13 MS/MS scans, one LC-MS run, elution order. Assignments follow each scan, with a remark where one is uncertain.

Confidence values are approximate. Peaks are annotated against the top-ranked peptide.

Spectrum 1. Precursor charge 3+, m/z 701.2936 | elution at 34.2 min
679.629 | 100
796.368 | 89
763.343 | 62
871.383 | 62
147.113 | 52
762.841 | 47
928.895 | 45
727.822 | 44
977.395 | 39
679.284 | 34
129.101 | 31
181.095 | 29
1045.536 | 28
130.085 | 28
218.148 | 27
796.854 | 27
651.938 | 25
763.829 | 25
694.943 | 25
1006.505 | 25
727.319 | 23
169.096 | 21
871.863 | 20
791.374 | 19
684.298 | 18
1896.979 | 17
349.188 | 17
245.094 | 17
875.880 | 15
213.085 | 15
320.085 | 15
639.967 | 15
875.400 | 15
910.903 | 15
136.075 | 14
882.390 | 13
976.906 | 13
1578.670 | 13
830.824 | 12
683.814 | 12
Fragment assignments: y1 +K 147.113 | y2 +A 218.148 | y3 +M 349.188 | y11 2+ 683.814 | y12 2+ +S 727.319 | y13 2+ +A 762.841 | y17 2+ 976.906 | b2 +M[+15.9949]P 245.094 | b17 2+ 977.395 | y1-H2O 129.101 | y1-NH3 130.085 | b2-CH4SO 181.095 | precursor-NH3 3+ 694.943 | y12 2+ isotope 727.822 | y13 2+ isotope 763.343
First choice: M[+15.9949]PDSEASMTDQQREEMAK selected as M+2 [weak, 50%] or M[+15.9949]PDSEASMTDQQ[+0.9840]REEMAK selected as M+1 [very weak, 20%] or M[+15.9949]PDSEASMTDQ[+0.9840]QREEMAK selected as M+1 [very weak, 20%]
Deamidation and a 13C precursor both add about 1 Da.

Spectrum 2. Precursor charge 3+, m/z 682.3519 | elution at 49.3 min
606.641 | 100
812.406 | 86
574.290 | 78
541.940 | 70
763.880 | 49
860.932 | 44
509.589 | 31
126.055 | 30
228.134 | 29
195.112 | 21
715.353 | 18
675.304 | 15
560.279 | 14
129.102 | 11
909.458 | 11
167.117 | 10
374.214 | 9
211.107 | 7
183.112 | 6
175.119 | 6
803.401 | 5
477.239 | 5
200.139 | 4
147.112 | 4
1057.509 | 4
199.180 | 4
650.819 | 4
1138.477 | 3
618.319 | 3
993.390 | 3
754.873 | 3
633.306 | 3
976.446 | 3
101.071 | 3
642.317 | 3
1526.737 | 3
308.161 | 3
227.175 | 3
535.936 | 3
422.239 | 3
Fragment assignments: y1 +R 175.119 | y3 +QA 374.214 | y5 +AD 560.279 | y6 +N[+0.9840] 675.304 | y7 +K 803.401 | y15 2+ 715.353 | y16 2+ +P 763.880 | y17 2+ +P 812.406 | y18 2+ +P 860.932 | y18 3+ 574.290 | y19 2+ +P 909.458 | y19 3+ 606.641 | b2 +LN 228.134 | b4 +PP 422.239 | y16-H2O 2+ 754.873 | b2-NH3 211.107 | b3-NH3 308.161 | a2 200.139 | int. PP-CO 167.117 | int. PP 195.112 | immonium Q 101.071
First choice: LNPPPPPSGGLGGTKN[+0.9840]ADQAR [very strong, 99%]
Intensity explained: 73% | Order not fixed by the main ion series: L1-N2, P7-T14, A17-D18, Q19-A20

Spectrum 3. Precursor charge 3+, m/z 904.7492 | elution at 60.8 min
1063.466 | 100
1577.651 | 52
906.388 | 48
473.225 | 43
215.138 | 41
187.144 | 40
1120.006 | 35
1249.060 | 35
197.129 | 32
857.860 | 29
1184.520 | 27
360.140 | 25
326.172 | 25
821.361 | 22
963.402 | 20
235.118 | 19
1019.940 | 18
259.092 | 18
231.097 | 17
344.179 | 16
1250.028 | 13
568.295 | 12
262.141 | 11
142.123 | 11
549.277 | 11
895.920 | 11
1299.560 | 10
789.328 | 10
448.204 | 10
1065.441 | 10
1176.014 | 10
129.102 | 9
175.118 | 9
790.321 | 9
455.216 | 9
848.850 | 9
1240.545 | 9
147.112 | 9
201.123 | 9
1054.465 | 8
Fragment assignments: y1 +K 147.112 | y2 +D 262.141 | y4 +GE 448.204 | y9 821.361 | y17 1577.651 | y17 2+ 789.328 | y18 2+ +H 857.860 | y19 2+ +P 906.388 | y20 2+ +N 963.402 | y21 2+ +L 1019.940 | y22 2+ +S 1063.466 | y23 2+ +I 1120.006 | y24 2+ +E 1184.520 | y25 2+ +E 1249.060 | y26 2+ +T 1299.560 | b2 +LT 215.138 | b3 +E 344.179 | b4 +E 473.225 | y1-H2O 129.102 | y18-H2O 2+ 848.850 | y22-H2O 2+ 1054.465 | y24-NH3 2+ 1176.014 | y25-NH3 2+ 1240.545 | b2-H2O 197.129 | b3-H2O 326.172 | b4-H2O 455.216 | b5-H2O 568.295 | a2 187.144 | int. IS 201.123 | int. TE 231.097 | int. PH 235.118 | int. EE 259.092 | int. TEE 360.140
First choice: LTEEISLNPHPEDTAGGEGGTSAGEDK selected as M+1 [very strong, 99%]
Intensity explained: 91% | Order not fixed by the main ion series: P11-E18, G19-A23, G24-E25

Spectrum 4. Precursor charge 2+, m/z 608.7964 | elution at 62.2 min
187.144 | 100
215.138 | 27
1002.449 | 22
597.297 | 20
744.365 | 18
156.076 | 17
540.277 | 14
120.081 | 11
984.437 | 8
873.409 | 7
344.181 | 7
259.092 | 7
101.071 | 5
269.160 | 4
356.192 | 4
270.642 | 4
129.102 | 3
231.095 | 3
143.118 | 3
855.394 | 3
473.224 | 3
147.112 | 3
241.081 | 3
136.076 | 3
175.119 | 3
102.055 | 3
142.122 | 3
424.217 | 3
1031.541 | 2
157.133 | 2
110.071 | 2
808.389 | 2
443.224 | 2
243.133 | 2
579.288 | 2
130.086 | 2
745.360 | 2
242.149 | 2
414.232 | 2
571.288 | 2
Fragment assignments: y1 +H 156.076 | y2 +I 269.160 | y3 +S 356.192 | y4 +S 443.224 | y5 +P 540.277 | y5 2+ 270.642 | y6 +G 597.297 | y7 +F 744.365 | y8 +E 873.409 | y9 +E 1002.449 | b2 +TI 215.138 | b3 +E 344.181 | b4 +E 473.224 | y6-H2O 579.288 | y8-H2O 855.394 | y9-H2O 984.437 | a2 187.144 | int. EE-CO 231.095 | int. EE-H2O 241.081 | int. IE 243.133 | int. EE 259.092 | immonium E 102.055 | immonium H 110.071 | immonium F 120.081
First choice: TIEEFGPSSIH [very strong, 99%]
Intensity explained: 87% | Order not fixed by the main ion series: T1-I2

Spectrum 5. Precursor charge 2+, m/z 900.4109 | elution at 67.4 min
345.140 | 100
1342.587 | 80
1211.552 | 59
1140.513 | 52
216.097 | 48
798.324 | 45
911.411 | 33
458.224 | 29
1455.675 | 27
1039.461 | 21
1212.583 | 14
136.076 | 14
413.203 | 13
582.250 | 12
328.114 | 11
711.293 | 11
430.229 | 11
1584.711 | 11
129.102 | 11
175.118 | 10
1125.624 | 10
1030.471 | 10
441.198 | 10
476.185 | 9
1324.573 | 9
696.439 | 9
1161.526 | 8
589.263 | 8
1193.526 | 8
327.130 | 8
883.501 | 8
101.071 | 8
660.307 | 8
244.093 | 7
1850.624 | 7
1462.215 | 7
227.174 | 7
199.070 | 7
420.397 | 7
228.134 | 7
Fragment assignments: y4 582.250 | y5 +E 711.293 | y6 +S 798.324 | y7 +I 911.411 | y8 +Q 1039.461 | y9 +T 1140.513 | y10 +A 1211.552 | y11 +M 1342.587 | y12 +I 1455.675 | y13 +E 1584.711 | b2 +TN 216.097 | b3 +E 345.140 | b4 +I 458.224 | b5 +M 589.263 | b6 +A 660.307 | y11-H2O 1324.573 | b2-NH3 199.070 | b3-H2O 327.130 | b3-NH3 328.114 | b4-NH3 441.198 | a4 430.229 | int. NE 244.093 | immonium Q 101.071 | immonium Y 136.076
First choice: TNEIMATQISERDEY [very strong, 99%]
Intensity explained: 81% | Order not fixed by the main ion series: T1-N2, R12-Y15

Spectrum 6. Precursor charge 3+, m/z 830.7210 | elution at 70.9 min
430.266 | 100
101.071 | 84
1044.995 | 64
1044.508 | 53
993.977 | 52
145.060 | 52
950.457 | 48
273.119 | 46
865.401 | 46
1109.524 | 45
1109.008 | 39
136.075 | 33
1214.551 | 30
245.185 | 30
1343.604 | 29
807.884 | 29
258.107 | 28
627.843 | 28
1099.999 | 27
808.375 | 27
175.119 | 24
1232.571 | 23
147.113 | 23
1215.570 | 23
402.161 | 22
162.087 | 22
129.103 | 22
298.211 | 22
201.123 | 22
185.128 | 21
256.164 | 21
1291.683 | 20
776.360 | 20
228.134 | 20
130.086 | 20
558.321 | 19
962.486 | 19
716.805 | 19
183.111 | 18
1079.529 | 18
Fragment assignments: y1 +K 147.113 | y4 +PSV 430.266 | y5 +Q 558.321 | y9 962.486 | y12 +EHD 1343.604 | y15 2+ +ASI 807.884 | y16 2+ +D 865.401 | y18 2+ +GL 950.457 | y19 2+ +S 993.977 | y20 2+ +T 1044.508 | y21 2+ +E 1109.008 | b2 +SG 145.060 | b3 +Q 273.119 | b4 +E 402.161 | y1-H2O 129.103 | y1-NH3 130.086 | y21-H2O 2+ 1099.999 | int. SI-H2O 183.111 | int. SI 201.123 | int. VQ 228.134 | int. QE 258.107 | immonium Q 101.071
First choice: SGQETSGLDASIEHDSSMVQPSVK selected as M+1 [very strong, 99%]
Intensity explained: 63% | Order not fixed by the main ion series: S1-G2, G7-L8, A10-I12, E13-D15, S16-V19, P21-V23

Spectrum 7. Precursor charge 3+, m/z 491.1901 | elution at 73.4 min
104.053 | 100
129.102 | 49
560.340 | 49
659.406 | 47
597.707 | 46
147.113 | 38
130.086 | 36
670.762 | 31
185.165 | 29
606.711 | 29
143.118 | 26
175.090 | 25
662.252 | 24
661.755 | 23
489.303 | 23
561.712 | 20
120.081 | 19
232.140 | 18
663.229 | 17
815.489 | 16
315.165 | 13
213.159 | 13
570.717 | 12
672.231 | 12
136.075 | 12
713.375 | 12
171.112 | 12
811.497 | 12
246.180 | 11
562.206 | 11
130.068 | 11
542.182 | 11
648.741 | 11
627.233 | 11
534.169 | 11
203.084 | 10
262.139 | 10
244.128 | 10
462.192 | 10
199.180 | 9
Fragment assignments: y1 +K 147.113 | y2 +D 262.139 | y9 2+ 570.717 | y11 2+ +AE 670.762 | b2 +MA 203.084 | y1-H2O 129.102 | y1-NH3 130.086 | y2-H2O 244.128 | y9-H2O 2+ 561.712 | y9-NH3 2+ 562.206 | y11-H2O 2+ 661.755 | y11-NH3 2+ 662.252 | a2 175.090 | immonium M 104.053 | immonium F 120.081
First choice: MAEFC[+57.0215]GFETVDK with a calcium ion in place of two protons (+37.947 Da); the site is not settled [weak, 40%]

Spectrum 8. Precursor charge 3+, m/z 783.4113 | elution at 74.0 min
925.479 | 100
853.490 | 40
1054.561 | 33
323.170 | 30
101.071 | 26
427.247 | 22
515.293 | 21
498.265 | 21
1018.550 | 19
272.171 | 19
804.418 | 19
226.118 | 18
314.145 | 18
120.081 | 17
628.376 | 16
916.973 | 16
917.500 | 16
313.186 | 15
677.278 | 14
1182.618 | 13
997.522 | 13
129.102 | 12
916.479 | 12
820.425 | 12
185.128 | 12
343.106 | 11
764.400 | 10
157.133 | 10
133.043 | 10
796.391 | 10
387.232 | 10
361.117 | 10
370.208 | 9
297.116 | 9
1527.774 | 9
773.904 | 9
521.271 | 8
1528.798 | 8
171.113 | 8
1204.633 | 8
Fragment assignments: y2 +PR 272.171 | y5 +GSV 515.293 | y6 +I 628.376 | y8 +PQ 853.490 | y8 2+ 427.247 | y11 +GGS 1054.561 | y12 +Q 1182.618 | y15 +PTF 1527.774 | y15 2+ 764.400 | y18 2+ +PPQ 925.479 | b2 +AL 185.128 | b3 +Q 313.186 | b4 +G 370.208 | b5 +Q 498.265 | b8 +PPQ 820.425 | y18-H2O 2+ 916.479 | y18-NH3 2+ 916.973 | a2 157.133 | int. IG 171.113 | int. QP 226.118 | int. QGQ 314.145 | int. QPP 323.170 | int. PPQPT 521.271 | immonium Q 101.071 | immonium F 120.081
First choice: ALQGQPPQPTFQGGSPQIGSVPR selected as M+1 [very strong, 99%]
Intensity explained: 74% | Order not fixed by the main ion series: A1-L2, P6-Q8, P9-F11, G13-S15, P16-Q17, G19-V21, P22-R23

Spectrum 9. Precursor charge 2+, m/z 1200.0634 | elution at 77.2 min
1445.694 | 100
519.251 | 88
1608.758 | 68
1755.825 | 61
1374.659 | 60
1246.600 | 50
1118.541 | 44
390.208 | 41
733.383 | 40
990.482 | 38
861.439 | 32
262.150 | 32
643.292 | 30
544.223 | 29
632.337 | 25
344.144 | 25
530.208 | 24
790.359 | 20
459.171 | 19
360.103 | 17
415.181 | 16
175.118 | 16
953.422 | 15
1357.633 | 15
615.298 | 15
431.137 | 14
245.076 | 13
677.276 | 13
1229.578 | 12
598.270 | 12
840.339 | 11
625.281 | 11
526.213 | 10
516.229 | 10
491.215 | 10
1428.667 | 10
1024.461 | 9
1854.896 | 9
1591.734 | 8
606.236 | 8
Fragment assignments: y1 +R 175.118 | y2 +S 262.150 | y3 +Q 390.208 | y4 +E 519.251 | y5 +I 632.337 | y6 +T 733.383 | y7 +Q 861.439 | y8 +E 990.482 | y9 +Q 1118.541 | y10 +Q 1246.600 | y11 +Q 1374.659 | y12 +A 1445.694 | y13 +Y 1608.758 | y14 +F 1755.825 | y15 +V 1854.896 | b4 415.181 | b5 +E 544.223 | b6 +V 643.292 | b7 +F 790.359 | b8 +Y 953.422 | b9 +A 1024.461 | y10-NH3 1229.578 | y11-NH3 1357.633 | y12-NH3 1428.667 | y13-NH3 1591.734 | b5-H2O 526.213 | b6-H2O 625.281 | a5 516.229 | a6 615.298 | int. DE 245.076 | int. DEV 344.144 | int. DDE 360.103 | int. ADDE 431.137 | int. DDEV 459.171 | int. DEVF 491.215
First choice: LADDEVFYAQQQEQTIEQSR selected as M+1 [very strong, 99%]
Intensity explained: 94% | Order not fixed by the main ion series: L1-D4

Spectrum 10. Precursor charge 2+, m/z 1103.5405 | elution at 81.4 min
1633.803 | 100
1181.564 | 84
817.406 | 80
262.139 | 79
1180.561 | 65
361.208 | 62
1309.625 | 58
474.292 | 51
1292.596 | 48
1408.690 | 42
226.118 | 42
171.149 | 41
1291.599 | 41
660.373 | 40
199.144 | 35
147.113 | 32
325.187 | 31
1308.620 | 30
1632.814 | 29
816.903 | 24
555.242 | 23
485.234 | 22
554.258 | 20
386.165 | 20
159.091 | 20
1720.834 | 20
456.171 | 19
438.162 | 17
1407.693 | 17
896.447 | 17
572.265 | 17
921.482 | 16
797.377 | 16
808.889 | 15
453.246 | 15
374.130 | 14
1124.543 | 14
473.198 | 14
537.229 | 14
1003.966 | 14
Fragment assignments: y1 +K 147.113 | y2 +D 262.139 | y3 +V 361.208 | y4 +L 474.292 | y5 +W 660.373 | y7 +NF 921.482 | y10 +GSD 1180.561 | y11 +Q 1308.620 | y12 +V 1407.693 | y14 +PQ 1632.814 | y14 2+ 816.903 | b2 +VV 199.144 | b5 +GND 485.234 | b6 +S 572.265 | b8 +PQ 797.377 | b9 +V 896.447 | y11-NH3 1291.599 | b6-H2O 554.258 | b6-NH3 555.242 | a2 171.149 | int. PQ 226.118 | int. PQV 325.187 | int. GNDS 374.130 | int. VGND 386.165 | int. PQVQ 453.246 | immonium W 159.091 | y14 2+ isotope 817.406 | y10 isotope 1181.564 | y11-NH3 isotope 1292.596 | y11 isotope 1309.625 | y12 isotope 1408.690
First choice: VVGNDSPQVQGSDNFWLVDK selected as M+2 [very strong, 99%]
Intensity explained: 83% | Order not fixed by the main ion series: G3-D5, P7-Q8, G11-D13, N14-F15

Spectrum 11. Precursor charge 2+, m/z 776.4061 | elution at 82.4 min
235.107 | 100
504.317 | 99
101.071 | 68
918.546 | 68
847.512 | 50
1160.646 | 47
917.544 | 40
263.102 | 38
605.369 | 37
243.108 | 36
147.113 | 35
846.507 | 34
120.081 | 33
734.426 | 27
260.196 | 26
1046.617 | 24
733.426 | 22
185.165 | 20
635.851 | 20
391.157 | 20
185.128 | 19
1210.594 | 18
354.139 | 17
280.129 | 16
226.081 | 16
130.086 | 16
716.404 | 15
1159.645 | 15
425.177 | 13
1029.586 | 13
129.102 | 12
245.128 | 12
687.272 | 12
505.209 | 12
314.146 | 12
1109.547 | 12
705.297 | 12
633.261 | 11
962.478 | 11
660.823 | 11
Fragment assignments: y1 +K 147.113 | y2 +L 260.196 | y4 +PF 504.317 | y5 +T 605.369 | y6 +Q 733.426 | y7 +L 846.507 | y8 +A 917.544 | y10 +NQ 1159.645 | b2 +DF 263.102 | b3 +Q 391.157 | b5 +NQ 633.261 | y1-H2O 129.102 | y1-NH3 130.086 | b6-NH3 687.272 | a2 235.107 | int. AL 185.128 | int. QN 243.108 | int. PF 245.128 | int. NQA 314.146 | immonium Q 101.071 | immonium F 120.081 | y6 isotope 734.426 | y7 isotope 847.512 | y8 isotope 918.546 | y10 isotope 1160.646
First choice: DFQNQALQTPFLK selected as M+2 [very strong, 99%]
Intensity explained: 80% | Order not fixed by the main ion series: D1-F2, N4-Q5, P10-F11

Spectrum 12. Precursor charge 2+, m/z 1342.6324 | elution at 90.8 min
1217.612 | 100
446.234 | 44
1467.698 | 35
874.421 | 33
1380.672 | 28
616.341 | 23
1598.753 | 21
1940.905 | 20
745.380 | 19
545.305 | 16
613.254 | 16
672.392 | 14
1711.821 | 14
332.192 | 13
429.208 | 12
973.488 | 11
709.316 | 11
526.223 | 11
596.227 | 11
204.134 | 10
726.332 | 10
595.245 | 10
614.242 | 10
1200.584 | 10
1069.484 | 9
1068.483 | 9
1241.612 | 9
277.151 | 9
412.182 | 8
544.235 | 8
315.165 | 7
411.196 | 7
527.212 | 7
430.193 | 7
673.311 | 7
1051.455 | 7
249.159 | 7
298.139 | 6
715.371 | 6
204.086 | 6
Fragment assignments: y2 +GK 204.134 | y3 +Q 332.192 | y4 +N 446.234 | y5 +V 545.305 | y6 +A 616.341 | y7 +E 745.380 | y8 +E 874.421 | y9 +V 973.488 | y11 +PF 1217.612 | y12 +Y 1380.672 | y13 +S 1467.698 | y14 +M 1598.753 | y15 +L 1711.821 | y17 +N[+0.9840]N 1940.905 | b4 430.193 | b5 +N 544.235 | y3-NH3 315.165 | y4-NH3 429.208 | y11-NH3 1200.584 | b3-H2O 298.139 | b4-H2O 412.182 | b5-H2O 526.223 | b5-NH3 527.212 | b6-H2O 613.254 | b6-NH3 614.242 | b7-H2O 726.332 | b10-H2O 1068.483 | b10-NH3 1069.484
First choice: ESVNNSLN[+0.9840]NLMSYPFVEEAVNQGK [weak, 60%] or ESVNNSLNN[+0.9840]LMSYPFVEEAVNQGK [weak, 40%]
Same sequence; the site is what is uncertain.

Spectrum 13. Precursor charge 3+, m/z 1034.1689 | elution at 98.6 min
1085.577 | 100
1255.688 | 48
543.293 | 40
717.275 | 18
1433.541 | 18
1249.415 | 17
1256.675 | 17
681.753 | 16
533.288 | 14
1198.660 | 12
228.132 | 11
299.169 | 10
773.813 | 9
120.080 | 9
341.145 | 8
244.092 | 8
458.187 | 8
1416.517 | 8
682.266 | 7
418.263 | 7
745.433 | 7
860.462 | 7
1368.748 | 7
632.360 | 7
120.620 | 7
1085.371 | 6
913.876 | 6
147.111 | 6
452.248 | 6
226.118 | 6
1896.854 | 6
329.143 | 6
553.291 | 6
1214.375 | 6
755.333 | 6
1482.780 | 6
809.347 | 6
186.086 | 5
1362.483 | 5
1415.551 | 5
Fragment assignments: y1 +K 147.111 | y4 +SLA 418.263 | y5 +D 533.288 | y6 +V 632.360 | y7 +I 745.433 | y8 +D 860.462 | y10 +PQ 1085.577 | y10 2+ 543.293 | y11 +L 1198.660 | y12 +G 1255.688 | y13 +L 1368.748 | y14 +N 1482.780 | b3 +VDN 329.143 | b4 +E 458.187 | b11 1249.415 | b12 +L 1362.483 | b13 +A 1433.541 | b13-H2O 1415.551 | b13-NH3 1416.517 | int. AN 186.086 | int. PQ 226.118 | int. NL 228.132 | int. NE 244.092 | int. IAN 299.169 | int. PQD 341.145 | int. PQDIV 553.291
First choice: VDNESTDDEDELAIANLGLPQDIVDSLAK selected as M+1 [very strong, 98%]
Intensity explained: 75% | Order not fixed by the main ion series: V1-N3, S5-E11, I14-A15, P20-Q21, S26-A28

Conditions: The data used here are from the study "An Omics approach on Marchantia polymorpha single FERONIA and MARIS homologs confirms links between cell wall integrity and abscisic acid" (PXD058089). The material is from Marchantia polymorpha. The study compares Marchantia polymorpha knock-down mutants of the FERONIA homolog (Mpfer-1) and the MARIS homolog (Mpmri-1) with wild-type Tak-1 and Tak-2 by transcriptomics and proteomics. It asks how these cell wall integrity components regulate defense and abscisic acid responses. Sample conditions: run type: fraction series; material: thallus with rhizoids; pooled conditions: Tak-1, Tak-2, Mpfer-1, Mpmri-1; extract: strong cation exchange fractionation; fraction: SCX fraction 5. Digestion: trypsin. The measurements used Q Exactive Plus as the mass spectrometer and HCD for fragmentation.